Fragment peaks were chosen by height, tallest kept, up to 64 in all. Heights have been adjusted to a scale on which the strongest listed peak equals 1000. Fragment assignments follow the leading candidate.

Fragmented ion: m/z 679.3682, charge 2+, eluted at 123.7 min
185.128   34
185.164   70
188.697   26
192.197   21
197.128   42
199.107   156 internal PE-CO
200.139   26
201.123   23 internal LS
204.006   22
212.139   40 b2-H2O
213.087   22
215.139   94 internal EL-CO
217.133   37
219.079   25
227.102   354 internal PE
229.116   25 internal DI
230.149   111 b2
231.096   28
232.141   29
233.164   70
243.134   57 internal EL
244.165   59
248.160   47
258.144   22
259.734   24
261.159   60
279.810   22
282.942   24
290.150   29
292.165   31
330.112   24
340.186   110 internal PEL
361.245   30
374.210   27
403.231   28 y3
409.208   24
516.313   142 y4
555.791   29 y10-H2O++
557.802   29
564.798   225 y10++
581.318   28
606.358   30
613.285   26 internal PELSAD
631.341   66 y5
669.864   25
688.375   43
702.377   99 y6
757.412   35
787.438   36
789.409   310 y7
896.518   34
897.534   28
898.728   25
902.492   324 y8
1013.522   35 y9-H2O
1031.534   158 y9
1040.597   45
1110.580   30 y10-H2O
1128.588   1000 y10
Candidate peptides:
#1 TKPELSADILDR | 0.99
Mods: none; Chemical formula: C58H100N16O21; Calculated monoisotopic mass: 1356.7249 Da; Error: -2.2 ppm; Source protein: Cell shape-determining protein MreB (mreB-1, Q8KEY5); Organism: Chlorobaculum tepidum; Termini: one end was not made by the enzyme

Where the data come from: The specimen is from Chlorobaculum tepidum TLS. Experimental condition: material: whole cell lysate; time: 40 hours post incubation. The peptides result from digestion with trypsin. Fragmentation = HCD.